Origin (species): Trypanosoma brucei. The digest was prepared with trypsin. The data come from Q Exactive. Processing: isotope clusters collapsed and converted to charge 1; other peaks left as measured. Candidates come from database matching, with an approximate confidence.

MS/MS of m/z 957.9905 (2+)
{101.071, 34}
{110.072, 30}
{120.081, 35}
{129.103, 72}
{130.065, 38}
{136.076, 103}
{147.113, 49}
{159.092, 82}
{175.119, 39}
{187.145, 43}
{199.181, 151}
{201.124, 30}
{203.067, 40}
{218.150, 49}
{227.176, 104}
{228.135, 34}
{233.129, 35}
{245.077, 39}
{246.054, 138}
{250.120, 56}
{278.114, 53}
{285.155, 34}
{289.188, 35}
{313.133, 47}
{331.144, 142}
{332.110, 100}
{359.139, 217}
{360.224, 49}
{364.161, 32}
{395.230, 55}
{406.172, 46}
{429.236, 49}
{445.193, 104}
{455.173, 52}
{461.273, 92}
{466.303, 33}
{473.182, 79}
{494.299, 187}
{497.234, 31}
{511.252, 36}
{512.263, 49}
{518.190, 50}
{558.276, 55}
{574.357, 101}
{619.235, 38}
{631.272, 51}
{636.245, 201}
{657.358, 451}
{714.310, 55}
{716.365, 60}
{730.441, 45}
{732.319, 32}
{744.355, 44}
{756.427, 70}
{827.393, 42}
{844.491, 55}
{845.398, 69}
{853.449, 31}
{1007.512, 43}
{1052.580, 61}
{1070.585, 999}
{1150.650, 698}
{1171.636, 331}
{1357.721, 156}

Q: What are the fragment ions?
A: y(1) +K at 147.113, y(2) +A at 218.150, y(3) +A at 289.188, y(4) +A at 360.224, y(5) +T at 461.273, y(6) +L at 574.357, y(8) +GV at 730.441, y(9) +N at 844.491, y(11) +PE at 1070.585, y(12) +T at 1171.636, y(13) +W at 1357.721, b(2) +LL at 227.176, b(4) +SD at 429.236, b(5) +E at 558.276, b(6) +W at 744.355, b(7) +T at 845.398, y(1)-H2O at 129.103, y(2)-NH3 at 201.124, y(11)-H2O at 1052.580, b(7)-H2O at 827.393, a(2) at 199.181, a(6) at 716.365, internal-SD at 203.067, internal-DE at 245.077, internal-SDE at 332.110, internal-LSDE at 445.193, internal-PENGV at 497.234, internal-SDEW at 518.190, Imm-W at 159.092

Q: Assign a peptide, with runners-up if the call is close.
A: {"LLSDEWTPENGVLTAAAK": "99%"}